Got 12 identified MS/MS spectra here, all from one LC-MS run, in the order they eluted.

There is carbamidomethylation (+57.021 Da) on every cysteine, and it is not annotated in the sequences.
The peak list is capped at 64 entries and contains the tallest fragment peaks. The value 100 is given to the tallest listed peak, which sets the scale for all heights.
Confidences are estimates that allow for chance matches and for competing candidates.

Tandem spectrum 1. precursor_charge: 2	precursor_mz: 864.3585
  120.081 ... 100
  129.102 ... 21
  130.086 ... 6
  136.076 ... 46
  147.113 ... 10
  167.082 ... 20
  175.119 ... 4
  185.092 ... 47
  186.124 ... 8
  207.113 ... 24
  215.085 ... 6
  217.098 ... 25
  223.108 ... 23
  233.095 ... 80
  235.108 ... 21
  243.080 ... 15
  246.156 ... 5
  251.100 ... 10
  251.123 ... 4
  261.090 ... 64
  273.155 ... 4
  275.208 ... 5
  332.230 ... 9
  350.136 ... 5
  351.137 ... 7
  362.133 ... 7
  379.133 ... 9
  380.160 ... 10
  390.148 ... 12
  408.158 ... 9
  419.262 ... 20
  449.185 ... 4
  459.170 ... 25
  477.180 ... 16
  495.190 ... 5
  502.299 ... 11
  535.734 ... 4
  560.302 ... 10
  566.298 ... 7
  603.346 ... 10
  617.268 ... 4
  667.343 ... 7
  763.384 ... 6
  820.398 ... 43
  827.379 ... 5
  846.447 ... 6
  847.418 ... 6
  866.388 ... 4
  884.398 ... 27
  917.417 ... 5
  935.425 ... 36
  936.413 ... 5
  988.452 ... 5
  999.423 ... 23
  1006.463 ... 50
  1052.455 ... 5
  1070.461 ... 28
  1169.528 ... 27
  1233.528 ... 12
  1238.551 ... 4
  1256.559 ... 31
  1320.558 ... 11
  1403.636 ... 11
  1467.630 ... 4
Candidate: EMFSYADGCTM[+15.9949]SGKK
Certainty: confident
Mods: oxidation on M11
Formula: C71H110N18O26S3
Calculated mass: 1726.7001 Da
Protein's organism: Treponema denticola
Neutral mass: 1726.702 Da
Order not shown by the fragments: E1-M2
Fragment annotation:
* 120.081 = imm. F
* 129.102 = y1-H2O
* 130.086 = y1-NH3
* 136.076 = imm. Y
* 147.113 = y1
* 186.124 = internal-GK
* 207.113 = internal-FS-CO
* 217.098 = internal-FS-H2O
* 233.095 = a2
* 235.108 = internal-FS
* 243.080 = b2-H2O
* 261.090 = b2
* 273.155 = internal-SGK
* 275.208 = y2
* 332.230 = y3
* 350.136 = internal-YAD
* 380.160 = a3
* 390.148 = b3-H2O
* 408.158 = b3
* 419.262 = y4
* 477.180 = b4-H2O
* 495.190 = b4
* 502.299 = y5-CH4SO
* 535.734 = y10²⁺
* 566.298 = y5
* 603.346 = y6-CH4SO
* 617.268 = y11²⁺
* 667.343 = y6
* 820.398 = y8-CH4SO
* 827.379 = y7
* 866.388 = y8-H2O
* 884.398 = y8
* 935.425 = y9-CH4SO
* 999.423 = y9
* 1006.463 = y10-CH4SO
* 1052.455 = y10-H2O
* 1070.461 = y10
* 1169.528 = y11-CH4SO
* 1233.528 = y11
* 1256.559 = y12-CH4SO
* 1320.558 = y12
* 1403.636 = y13-CH4SO
* 1467.630 = y13

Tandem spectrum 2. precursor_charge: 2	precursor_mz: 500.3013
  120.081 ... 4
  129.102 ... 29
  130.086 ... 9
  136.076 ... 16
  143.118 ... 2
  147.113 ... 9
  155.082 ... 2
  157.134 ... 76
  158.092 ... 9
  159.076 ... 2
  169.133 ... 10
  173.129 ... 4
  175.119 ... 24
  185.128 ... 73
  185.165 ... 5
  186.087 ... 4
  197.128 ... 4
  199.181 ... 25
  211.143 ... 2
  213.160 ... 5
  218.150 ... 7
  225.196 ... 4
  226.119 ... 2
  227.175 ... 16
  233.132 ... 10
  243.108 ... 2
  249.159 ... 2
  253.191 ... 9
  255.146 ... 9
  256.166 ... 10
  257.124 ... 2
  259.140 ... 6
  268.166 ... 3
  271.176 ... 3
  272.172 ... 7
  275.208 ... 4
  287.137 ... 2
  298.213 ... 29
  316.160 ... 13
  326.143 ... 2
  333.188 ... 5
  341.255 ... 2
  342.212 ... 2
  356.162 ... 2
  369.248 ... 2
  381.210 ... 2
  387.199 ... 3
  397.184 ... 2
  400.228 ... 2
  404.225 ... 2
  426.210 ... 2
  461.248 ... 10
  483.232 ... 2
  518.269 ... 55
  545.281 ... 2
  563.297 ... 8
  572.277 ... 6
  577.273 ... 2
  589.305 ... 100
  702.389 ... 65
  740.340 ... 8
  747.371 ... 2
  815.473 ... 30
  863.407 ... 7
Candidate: AIILAGGAGTR
Certainty: confident
Mods: none
Formula: C43H78N14O13
Calculated mass: 998.5873 Da
Protein's organism: Treponema denticola
Neutral mass: 998.588 Da
Order not shown by the fragments: A1-I2, G9-T10
Fragment annotation:
* 157.134 = a2
* 158.092 = y1-NH3
* 159.076 = internal-GT
* 175.119 = y1
* 185.128 = b2
* 186.087 = internal-AGG
* 199.181 = internal-II-CO
* 227.175 = internal-II
* 243.108 = internal-GGAG
* 257.124 = internal-AGGA
* 259.140 = y2-NH3
* 287.137 = internal-GAGT
* 298.213 = b3
* 316.160 = y3-NH3
* 333.188 = y3
* 387.199 = y4-NH3
* 404.225 = y4
* 461.248 = y5
* 518.269 = y6
* 572.277 = y7-NH3
* 589.305 = y7
* 702.389 = y8
* 815.473 = y9

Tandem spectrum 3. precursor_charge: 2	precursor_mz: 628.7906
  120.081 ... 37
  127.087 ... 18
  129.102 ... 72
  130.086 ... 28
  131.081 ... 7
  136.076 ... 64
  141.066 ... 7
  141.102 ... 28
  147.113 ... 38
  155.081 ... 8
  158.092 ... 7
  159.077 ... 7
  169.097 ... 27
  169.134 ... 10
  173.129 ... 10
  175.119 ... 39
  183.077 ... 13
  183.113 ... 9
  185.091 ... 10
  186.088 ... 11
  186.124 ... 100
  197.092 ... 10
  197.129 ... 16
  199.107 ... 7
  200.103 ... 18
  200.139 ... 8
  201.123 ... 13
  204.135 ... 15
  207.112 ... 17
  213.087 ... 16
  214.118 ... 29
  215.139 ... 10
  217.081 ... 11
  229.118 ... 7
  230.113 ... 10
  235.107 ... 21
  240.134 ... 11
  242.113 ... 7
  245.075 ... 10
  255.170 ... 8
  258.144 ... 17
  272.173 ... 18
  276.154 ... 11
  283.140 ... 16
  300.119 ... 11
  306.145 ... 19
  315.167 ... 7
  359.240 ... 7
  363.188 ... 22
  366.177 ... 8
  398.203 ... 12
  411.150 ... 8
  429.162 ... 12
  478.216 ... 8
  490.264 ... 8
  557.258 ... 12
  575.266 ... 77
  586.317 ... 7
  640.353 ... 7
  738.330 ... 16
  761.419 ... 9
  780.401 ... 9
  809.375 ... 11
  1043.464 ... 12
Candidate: NVSFAYPDSEK
Certainty: confident
Mods: none
Formula: C56H81N13O20
Calculated mass: 1255.5721 Da
Protein's organism: Treponema denticola
Neutral mass: 1255.567 Da
Order not shown by the fragments: N1-V2, S3-F4
Fragment annotation:
* 120.081 = imm. F
* 129.102 = y1-H2O
* 130.086 = y1-NH3
* 136.076 = imm. Y
* 147.113 = y1
* 185.091 = internal-PD-CO
* 186.124 = a2
* 197.092 = b2-NH3
* 207.112 = internal-SF-CO
* 213.087 = internal-PD
* 214.118 = b2
* 217.081 = internal-SE
* 235.107 = internal-SF
* 258.144 = y2-H2O
* 276.154 = y2
* 283.140 = b3-H2O
* 300.119 = internal-PDS
* 306.145 = internal-SFA
* 363.188 = y3
* 429.162 = internal-PDSE
* 478.216 = y4
* 557.258 = y5-H2O
* 575.266 = y5
* 738.330 = y6
* 809.375 = y7
* 1043.464 = y9

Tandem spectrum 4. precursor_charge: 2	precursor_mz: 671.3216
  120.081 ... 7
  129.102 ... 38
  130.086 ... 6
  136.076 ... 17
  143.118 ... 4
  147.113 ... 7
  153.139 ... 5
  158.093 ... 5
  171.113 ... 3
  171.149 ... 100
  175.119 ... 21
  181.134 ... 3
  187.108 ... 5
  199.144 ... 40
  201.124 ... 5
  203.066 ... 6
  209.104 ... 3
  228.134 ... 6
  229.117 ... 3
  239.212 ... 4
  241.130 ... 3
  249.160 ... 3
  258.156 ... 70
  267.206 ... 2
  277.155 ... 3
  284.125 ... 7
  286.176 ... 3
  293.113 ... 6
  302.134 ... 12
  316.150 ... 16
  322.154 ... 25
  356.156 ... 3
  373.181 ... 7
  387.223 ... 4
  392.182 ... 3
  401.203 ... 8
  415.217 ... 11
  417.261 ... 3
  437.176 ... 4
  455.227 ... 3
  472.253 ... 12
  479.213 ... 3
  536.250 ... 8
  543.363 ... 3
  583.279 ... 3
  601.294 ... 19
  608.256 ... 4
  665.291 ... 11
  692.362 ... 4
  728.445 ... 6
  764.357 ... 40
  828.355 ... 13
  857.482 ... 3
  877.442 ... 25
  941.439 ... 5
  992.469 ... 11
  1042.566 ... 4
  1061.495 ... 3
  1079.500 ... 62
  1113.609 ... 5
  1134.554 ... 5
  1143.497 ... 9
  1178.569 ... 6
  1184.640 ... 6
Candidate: VVSDLYEVDM[+15.9949]R
Certainty: confident
Mods: oxidation on M10
Formula: C57H92N14O21S
Calculated mass: 1340.6282 Da
Protein's organism: Treponema denticola
Neutral mass: 1340.629 Da
Order not shown by the fragments: none
Fragment annotation:
* 136.076 = imm. Y
* 158.093 = y1-NH3
* 171.149 = a2
* 175.119 = y1
* 181.134 = b2-H2O
* 199.144 = b2
* 258.156 = y2-CH4SO
* 284.125 = internal-VSD-H2O
* 286.176 = b3
* 302.134 = internal-VSD
* 316.150 = internal-SDL
* 322.154 = y2
* 373.181 = y3-CH4SO
* 392.182 = internal-DLY
* 401.203 = b4
* 415.217 = internal-VSDL
* 437.176 = y3
* 472.253 = y4-CH4SO
* 479.213 = internal-SDLY
* 536.250 = y4
* 601.294 = y5-CH4SO
* 665.291 = y5
* 764.357 = y6-CH4SO
* 828.355 = y6
* 877.442 = y7-CH4SO
* 941.439 = y7
* 992.469 = y8-CH4SO
* 1079.500 = y9-CH4SO
* 1143.497 = y9
* 1178.569 = y10-CH4SO
Apparently also in the isolation window: KYTEAVHAANAENAAALLR/3 at m/z 671.69, with y5 543.363, b6 692.362, y7 728.445, y8 857.482, y10 1042.566, y12 1184.640

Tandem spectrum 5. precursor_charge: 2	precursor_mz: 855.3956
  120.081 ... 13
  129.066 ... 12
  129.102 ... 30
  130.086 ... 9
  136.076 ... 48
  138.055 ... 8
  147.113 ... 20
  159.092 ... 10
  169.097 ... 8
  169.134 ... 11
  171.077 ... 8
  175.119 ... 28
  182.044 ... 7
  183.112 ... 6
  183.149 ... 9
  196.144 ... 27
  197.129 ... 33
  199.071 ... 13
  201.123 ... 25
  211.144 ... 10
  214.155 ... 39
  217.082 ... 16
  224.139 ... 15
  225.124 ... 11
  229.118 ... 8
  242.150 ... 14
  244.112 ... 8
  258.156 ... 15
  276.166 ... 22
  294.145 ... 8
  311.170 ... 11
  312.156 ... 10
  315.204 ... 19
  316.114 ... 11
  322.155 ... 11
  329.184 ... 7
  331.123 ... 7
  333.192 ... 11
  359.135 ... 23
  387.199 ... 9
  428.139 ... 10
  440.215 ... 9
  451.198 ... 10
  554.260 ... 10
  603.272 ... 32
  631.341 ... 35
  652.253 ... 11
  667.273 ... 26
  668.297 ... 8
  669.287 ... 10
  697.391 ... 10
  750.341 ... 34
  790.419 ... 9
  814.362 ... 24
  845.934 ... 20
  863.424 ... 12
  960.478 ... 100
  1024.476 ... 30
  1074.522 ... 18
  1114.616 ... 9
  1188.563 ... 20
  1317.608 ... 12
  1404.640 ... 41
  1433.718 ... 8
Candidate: QLSENNPLFSEEM[+15.9949]R
Certainty: confident
Mods: oxidation on M13
Formula: C71H112N20O27S
Calculated mass: 1708.7726 Da
Protein's organism: Treponema denticola
Neutral mass: 1708.777 Da
Order not shown by the fragments: Q1-L2, E4-N6, P7-F9, S10-E11
Fragment annotation:
* 120.081 = imm. F
* 175.119 = y1
* 214.155 = a2
* 224.139 = b2-H2O
* 225.124 = b2-NH3
* 242.150 = b2
* 258.156 = y2-CH4SO
* 311.170 = b3-H2O
* 312.156 = b3-NH3
* 322.155 = y2
* 329.184 = b3
* 331.123 = internal-SEN
* 387.199 = y3-CH4SO
* 440.215 = b4-H2O
* 451.198 = y3
* 554.260 = b5-H2O
* 603.272 = y5-CH4SO
* 667.273 = y5
* 668.297 = b6-H2O
* 669.287 = b6-NH3
* 750.341 = y6-CH4SO
* 863.424 = y7-CH4SO
* 960.478 = y8-CH4SO
* 1024.476 = y8
* 1074.522 = y9-CH4SO
* 1188.563 = y10-CH4SO
* 1317.608 = y11-CH4SO
* 1404.640 = y12-CH4SO

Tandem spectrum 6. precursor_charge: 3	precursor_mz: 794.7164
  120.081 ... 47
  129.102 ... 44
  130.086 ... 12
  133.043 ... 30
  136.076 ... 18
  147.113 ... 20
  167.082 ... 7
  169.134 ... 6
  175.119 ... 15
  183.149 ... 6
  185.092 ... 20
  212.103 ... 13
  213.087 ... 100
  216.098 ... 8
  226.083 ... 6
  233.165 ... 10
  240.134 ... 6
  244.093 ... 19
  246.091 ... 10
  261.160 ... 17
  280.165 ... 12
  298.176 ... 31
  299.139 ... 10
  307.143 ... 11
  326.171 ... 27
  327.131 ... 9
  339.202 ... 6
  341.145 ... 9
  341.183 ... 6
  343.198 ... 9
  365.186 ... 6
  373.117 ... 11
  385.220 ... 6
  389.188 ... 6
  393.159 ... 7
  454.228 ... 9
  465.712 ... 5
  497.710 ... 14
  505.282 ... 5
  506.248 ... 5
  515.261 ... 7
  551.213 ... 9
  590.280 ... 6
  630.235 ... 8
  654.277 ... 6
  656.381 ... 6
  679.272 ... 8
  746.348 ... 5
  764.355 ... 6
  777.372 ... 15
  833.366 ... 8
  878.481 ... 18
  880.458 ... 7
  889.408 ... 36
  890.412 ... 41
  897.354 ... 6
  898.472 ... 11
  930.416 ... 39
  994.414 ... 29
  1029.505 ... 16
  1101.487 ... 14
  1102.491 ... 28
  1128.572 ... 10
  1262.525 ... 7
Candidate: NETQKPVTMVFLPNESSDAM[+15.9949]K
Certainty: probable
Mods: oxidation on M20
Formula: C101H164N26O36S2
Calculated mass: 2381.1243 Da
Protein's organism: Treponema denticola
Neutral mass: 2381.127 Da
Order not shown by the fragments: N1-E2, T3-M9, F11-L12, N14-E15, S16-D18, A19-M20
Fragment annotation:
* 120.081 = imm. F
* 129.102 = y1-H2O
* 130.086 = y1-NH3
* 147.113 = y1
* 216.098 = a2
* 226.083 = b2-H2O
* 244.093 = b2
* 280.165 = internal-PVT-H2O
* 298.176 = internal-PVT
* 327.131 = b3-H2O
* 341.145 = internal-PNE
* 365.186 = y3
* 454.228 = internal-LPNE
* 465.712 = y9-CH4SO²⁺
* 497.710 = y9²⁺
* 506.248 = b9-H2O²⁺
* 590.280 = y6-CH4SO
* 630.235 = internal-PNESSD
* 654.277 = y6
* 833.366 = y8-CH4SO
* 880.458 = b8-H2O
* 897.354 = y8
* 930.416 = y9-CH4SO
* 994.414 = y9
* 1029.505 = b9
* 1128.572 = b10

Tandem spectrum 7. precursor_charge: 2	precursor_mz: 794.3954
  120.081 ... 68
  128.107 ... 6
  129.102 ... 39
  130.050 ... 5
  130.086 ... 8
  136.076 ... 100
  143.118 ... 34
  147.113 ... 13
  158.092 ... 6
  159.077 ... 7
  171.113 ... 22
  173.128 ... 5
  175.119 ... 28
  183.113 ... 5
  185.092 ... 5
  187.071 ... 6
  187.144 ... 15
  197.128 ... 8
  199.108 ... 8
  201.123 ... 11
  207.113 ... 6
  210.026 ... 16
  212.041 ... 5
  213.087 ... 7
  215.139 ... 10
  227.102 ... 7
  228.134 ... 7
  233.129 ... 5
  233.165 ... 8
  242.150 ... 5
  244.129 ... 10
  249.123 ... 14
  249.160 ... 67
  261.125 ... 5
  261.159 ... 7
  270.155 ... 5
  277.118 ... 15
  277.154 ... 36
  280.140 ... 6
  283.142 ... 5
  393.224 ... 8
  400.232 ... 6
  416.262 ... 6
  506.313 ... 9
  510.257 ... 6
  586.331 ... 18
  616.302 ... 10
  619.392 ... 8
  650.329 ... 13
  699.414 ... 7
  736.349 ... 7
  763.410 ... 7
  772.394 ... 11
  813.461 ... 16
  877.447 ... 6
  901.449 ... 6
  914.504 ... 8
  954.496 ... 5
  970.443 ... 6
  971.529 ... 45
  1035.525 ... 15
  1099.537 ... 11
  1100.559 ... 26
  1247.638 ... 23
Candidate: YLFEGTNLSM[+15.9949]QIR
Certainty: confident
Mods: oxidation on M10
Formula: C70H110N18O22S
Calculated mass: 1586.7763 Da
Protein's organism: Treponema denticola
Neutral mass: 1586.776 Da
Order not shown by the fragments: Y1-L2, F3-E4, G5-T6, S9-M10, Q11-I12
Fragment annotation:
* 120.081 = imm. F
* 136.076 = imm. Y
* 158.092 = y1-NH3
* 175.119 = y1
* 249.160 = a2
* 277.154 = b2
* 416.262 = y3
* 586.331 = y5-CH4SO
* 650.329 = y5
* 699.414 = y6-CH4SO
* 763.410 = y6
* 813.461 = y7-CH4SO
* 877.447 = y7
* 914.504 = y8-CH4SO
* 971.529 = y9-CH4SO
* 1035.525 = y9
* 1247.638 = y11-CH4SO

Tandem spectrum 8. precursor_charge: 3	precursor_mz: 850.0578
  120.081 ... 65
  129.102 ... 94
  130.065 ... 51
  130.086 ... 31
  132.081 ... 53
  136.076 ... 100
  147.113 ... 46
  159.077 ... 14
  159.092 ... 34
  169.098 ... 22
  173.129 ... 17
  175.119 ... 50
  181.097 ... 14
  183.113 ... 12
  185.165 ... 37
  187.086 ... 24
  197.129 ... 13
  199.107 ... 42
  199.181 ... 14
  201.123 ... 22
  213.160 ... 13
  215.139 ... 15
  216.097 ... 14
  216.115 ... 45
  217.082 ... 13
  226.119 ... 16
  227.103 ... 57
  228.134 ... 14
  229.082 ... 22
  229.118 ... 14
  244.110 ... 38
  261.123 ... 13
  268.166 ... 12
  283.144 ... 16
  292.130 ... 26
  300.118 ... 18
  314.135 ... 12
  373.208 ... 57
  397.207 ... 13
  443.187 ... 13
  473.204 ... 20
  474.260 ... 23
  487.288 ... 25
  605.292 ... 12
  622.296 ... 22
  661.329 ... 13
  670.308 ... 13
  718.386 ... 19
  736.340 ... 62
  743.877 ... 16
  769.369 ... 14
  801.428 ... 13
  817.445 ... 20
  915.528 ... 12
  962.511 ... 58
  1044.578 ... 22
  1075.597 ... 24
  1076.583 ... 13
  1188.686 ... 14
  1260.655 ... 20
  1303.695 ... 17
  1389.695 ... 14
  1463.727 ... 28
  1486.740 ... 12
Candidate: GWTNSSDAEHCDLLIINTCSVR
Certainty: probable
Mods: only the fixed ones
Formula: C105H166N32O38S2
Calculated mass: 2547.1482 Da
Protein's organism: Treponema denticola
Neutral mass: 2547.152 Da
Order not shown by the fragments: G1-W2, T3-H10, C19-V21
Fragment annotation:
* 159.092 = imm. W
* 175.119 = y1
* 216.115 = a2
* 244.110 = b2
* 261.123 = y4²⁺
* 622.296 = y5
* 736.340 = y6
* 962.511 = y8
* 1075.597 = y9
* 1188.686 = y10
* 1303.695 = y11
* 1463.727 = y12
Apparently also in the isolation window: IVPESENLVLMTPEK/2 at m/z 849.95, with y1 147.113, b2 213.160, y3 373.208, y5 605.292, b7 769.369, y7 817.445, y9 1044.578, y11 1260.655, y12 1389.695, y13 1486.740

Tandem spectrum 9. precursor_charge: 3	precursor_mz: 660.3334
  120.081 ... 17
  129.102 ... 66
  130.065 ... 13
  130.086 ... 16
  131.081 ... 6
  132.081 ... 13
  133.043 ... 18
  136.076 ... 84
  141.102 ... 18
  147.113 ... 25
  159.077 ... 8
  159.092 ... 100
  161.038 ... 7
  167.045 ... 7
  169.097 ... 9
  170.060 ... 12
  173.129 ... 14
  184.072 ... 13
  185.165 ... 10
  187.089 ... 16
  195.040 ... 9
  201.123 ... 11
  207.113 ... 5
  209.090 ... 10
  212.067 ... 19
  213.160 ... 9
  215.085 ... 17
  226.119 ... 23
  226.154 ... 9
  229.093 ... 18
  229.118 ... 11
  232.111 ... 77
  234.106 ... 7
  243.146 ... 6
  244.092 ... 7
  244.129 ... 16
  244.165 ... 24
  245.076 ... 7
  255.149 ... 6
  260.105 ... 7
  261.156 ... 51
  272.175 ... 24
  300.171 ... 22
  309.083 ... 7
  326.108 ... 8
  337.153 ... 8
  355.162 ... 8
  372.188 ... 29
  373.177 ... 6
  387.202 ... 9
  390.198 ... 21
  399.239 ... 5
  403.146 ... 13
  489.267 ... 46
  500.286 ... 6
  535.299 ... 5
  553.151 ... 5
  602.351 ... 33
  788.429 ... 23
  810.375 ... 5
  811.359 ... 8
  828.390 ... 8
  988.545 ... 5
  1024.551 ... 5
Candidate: NNNEDKLYSLWIVENK
Certainty: confident
Mods: none
Formula: C88H135N23O29
Calculated mass: 1977.9796 Da
Protein's organism: Treponema denticola
Neutral mass: 1977.978 Da
Order not shown by the fragments: N3-L7, S9-L10
Fragment annotation:
* 129.102 = y1-H2O
* 130.086 = y1-NH3
* 131.081 = y2²⁺
* 136.076 = imm. Y
* 147.113 = y1
* 159.092 = imm. W
* 173.129 = internal-SL-CO
* 185.165 = internal-IV-CO
* 187.089 = y3-NH3²⁺
* 201.123 = internal-SL
* 212.067 = b2-NH3
* 213.160 = internal-IV
* 229.093 = b2
* 229.118 = internal-VE
* 243.146 = y2-H2O
* 244.092 = internal-NE
* 244.129 = y2-NH3
* 245.076 = internal-ED
* 261.156 = y2
* 272.175 = internal-LW-CO
* 300.171 = internal-LW
* 326.108 = b3-NH3
* 372.188 = y3-H2O
* 387.202 = internal-SLW
* 390.198 = y3
* 399.239 = internal-WIV
* 489.267 = y4
* 500.286 = internal-SLWI
* 602.351 = y5
* 788.429 = y6
* 810.375 = b7-H2O
* 811.359 = b7-NH3
* 828.390 = b7
* 988.545 = y8

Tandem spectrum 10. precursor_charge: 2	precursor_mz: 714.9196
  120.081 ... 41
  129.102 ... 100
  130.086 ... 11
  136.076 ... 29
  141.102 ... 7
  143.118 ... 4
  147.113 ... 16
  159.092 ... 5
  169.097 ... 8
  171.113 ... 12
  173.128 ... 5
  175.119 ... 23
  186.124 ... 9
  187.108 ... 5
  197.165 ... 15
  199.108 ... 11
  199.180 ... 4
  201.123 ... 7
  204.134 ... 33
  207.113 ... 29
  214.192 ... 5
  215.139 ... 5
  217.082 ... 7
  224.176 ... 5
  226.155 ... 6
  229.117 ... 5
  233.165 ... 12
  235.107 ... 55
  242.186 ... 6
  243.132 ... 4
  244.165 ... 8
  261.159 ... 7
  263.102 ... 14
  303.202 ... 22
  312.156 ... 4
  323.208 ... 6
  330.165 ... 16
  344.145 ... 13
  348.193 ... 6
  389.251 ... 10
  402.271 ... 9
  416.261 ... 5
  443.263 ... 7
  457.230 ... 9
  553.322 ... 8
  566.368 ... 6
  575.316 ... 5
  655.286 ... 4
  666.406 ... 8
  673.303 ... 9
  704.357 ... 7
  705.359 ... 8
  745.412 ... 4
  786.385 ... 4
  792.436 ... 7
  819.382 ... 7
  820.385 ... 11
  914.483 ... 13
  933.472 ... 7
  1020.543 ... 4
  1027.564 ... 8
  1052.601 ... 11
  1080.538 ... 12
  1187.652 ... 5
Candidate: KISELIDDIVVGK
Certainty: confident
Mods: none
Formula: C64H113N15O21
Calculated mass: 1427.8235 Da
Protein's organism: Treponema denticola
Neutral mass: 1427.825 Da
Order not shown by the fragments: K1-I2, S3-I6
Fragment annotation:
* 129.102 = y1-H2O
* 130.086 = y1-NH3
* 147.113 = y1
* 186.124 = y2-H2O
* 187.108 = y2-NH3
* 204.134 = y2
* 214.192 = a2
* 224.176 = b2-H2O
* 242.186 = b2
* 303.202 = y3
* 402.271 = y4
* 745.412 = y7
* 914.483 = b8
* 1027.564 = b9
* 1187.652 = y11
Apparently also in the isolation window: AYIFIDEADITR/2 at m/z 713.86, with y1 175.119, b2 235.107, b3 348.193, y3 389.251, y5 575.316, y6 704.357, y7 819.382

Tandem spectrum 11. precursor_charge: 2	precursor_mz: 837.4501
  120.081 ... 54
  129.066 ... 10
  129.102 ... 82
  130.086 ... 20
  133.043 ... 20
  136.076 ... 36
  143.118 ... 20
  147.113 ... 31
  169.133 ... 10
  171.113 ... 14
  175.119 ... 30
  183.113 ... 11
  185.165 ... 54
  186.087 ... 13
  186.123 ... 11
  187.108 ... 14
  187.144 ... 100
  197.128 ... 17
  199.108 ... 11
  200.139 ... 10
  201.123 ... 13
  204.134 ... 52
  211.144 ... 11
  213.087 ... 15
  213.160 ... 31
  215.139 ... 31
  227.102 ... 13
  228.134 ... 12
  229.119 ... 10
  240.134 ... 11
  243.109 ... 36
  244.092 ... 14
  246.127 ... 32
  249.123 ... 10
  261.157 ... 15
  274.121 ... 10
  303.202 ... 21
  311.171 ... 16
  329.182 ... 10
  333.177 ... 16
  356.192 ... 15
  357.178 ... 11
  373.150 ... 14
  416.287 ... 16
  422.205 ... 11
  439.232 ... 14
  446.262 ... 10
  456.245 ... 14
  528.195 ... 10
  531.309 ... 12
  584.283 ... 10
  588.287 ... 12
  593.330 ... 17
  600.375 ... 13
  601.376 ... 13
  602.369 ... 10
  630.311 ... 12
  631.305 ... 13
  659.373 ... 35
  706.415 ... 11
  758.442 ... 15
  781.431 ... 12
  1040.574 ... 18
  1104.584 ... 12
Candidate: TIGGQIAM[+15.9949]QVGADLVGK
Certainty: confident
Mods: oxidation on M8
Formula: C71H124N20O24S
Calculated mass: 1672.8818 Da
Protein's organism: Treponema denticola
Neutral mass: 1672.886 Da
Order not shown by the fragments: T1-I2, Q5-Q9, G11-A12
Fragment annotation:
* 129.102 = y1-H2O
* 130.086 = y1-NH3
* 147.113 = y1
* 186.123 = y2-H2O
* 187.108 = y2-NH3
* 187.144 = a2
* 197.128 = b2-H2O
* 204.134 = y2
* 215.139 = b2
* 228.134 = internal-IGG
* 243.109 = internal-GGQ
* 244.092 = internal-GAD
* 303.202 = y3
* 311.171 = b4-H2O
* 329.182 = b4
* 356.192 = internal-IGGQ
* 357.178 = internal-GADL
* 416.287 = y4
* 439.232 = b5-H2O
* 531.309 = y5
* 659.373 = y7
* 758.442 = y8
* 1040.574 = y11-CH4SO

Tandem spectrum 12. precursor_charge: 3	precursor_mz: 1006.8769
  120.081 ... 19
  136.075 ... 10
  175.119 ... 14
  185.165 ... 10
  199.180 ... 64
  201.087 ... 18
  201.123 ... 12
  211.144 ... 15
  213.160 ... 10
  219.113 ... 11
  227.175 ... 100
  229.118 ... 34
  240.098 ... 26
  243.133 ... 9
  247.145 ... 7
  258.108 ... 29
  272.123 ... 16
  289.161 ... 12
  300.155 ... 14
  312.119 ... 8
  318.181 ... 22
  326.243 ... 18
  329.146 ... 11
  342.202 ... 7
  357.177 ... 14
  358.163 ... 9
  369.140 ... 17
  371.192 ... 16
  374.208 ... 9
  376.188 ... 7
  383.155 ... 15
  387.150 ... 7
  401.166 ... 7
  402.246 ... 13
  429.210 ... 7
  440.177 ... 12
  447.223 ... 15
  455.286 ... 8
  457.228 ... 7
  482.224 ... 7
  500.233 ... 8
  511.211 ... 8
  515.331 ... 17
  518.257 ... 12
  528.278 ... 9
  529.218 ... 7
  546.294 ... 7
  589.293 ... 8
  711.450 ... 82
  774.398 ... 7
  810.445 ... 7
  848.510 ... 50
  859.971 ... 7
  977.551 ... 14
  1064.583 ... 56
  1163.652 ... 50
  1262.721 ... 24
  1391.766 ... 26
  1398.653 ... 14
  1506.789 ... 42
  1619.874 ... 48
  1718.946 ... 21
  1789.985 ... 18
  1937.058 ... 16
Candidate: LLVEQEAAEVFAVLDEVVSEHPVLLNR
Certainty: confident
Mods: none
Formula: C136H220N34O43
Calculated mass: 3017.6074 Da
Protein's organism: Treponema denticola
Neutral mass: 3017.609 Da
Order not shown by the fragments: Q5-V10, P22-V23
Fragment annotation:
* 120.081 = imm. F
* 175.119 = y1
* 185.165 = internal-LV-CO
* 199.180 = a2
* 201.087 = internal-EA
* 201.123 = internal-VE-CO
* 213.160 = internal-LV
* 219.113 = internal-FA
* 227.175 = b2
* 229.118 = internal-VE
* 240.098 = internal-EQ-H2O
* 247.145 = internal-VF
* 258.108 = internal-EQ
* 272.123 = internal-EAA
* 289.161 = y2
* 300.155 = internal-AEV
* 318.181 = internal-VFA
* 326.243 = b3
* 329.146 = internal-QEA
* 342.202 = internal-LVE
* 357.177 = internal-VEQ
* 358.163 = internal-LDE
* 369.140 = internal-EQE-H2O
* 371.192 = internal-AAEV
* 376.188 = internal-EVF
* 387.150 = internal-EQE
* 401.166 = internal-EAAE
* 402.246 = y3
* 447.223 = internal-AEVF
* 455.286 = b4
* 457.228 = internal-VLDE
* 515.331 = y4
* 711.450 = y6
* 810.445 = y14²⁺
* 848.510 = y7
* 859.971 = y15²⁺
* 977.551 = y8
* 1064.583 = y9
* 1163.652 = y10
* 1262.721 = y11
* 1391.766 = y12
* 1506.789 = y13
* 1619.874 = y14
* 1718.946 = y15
* 1789.985 = y16
* 1937.058 = y17

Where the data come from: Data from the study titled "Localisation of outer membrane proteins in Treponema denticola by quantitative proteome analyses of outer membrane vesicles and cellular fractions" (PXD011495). organism=Treponema denticola ATCC 35405. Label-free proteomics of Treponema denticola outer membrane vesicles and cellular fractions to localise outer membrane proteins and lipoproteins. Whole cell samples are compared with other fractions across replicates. Sample conditions: strain: ATCC 35405. Digestion of the proteins employed trypsin. The spectra were recorded on Q Exactive.